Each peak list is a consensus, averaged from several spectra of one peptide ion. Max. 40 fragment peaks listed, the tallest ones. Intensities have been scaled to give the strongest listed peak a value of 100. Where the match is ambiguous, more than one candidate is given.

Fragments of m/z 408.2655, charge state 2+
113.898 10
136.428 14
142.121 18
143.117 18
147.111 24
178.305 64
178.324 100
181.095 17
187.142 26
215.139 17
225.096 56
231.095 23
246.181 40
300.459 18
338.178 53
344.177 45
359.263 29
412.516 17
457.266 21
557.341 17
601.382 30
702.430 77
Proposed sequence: ITEILVK
Probability: 0.99
Close rivals: -
PTMs: none; Chemical formula: C38H70N8O11; Theoretical neutral mass: 814.5164 Da; Bond coverage: 6 of 6; Organism: Escherichia coli
Peak assignments: [(147.111, "y1"), (187.142, "a2"), (215.139, "b2"), (231.095, "int. TE"), (246.181, "y2"), (344.177, "b3"), (359.263, "y3"), (457.266, "b4"), (601.382, "y5"), (702.430, "y6")]

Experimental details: Origin (species): Escherichia coli. Fragmentation was carried out by HCD.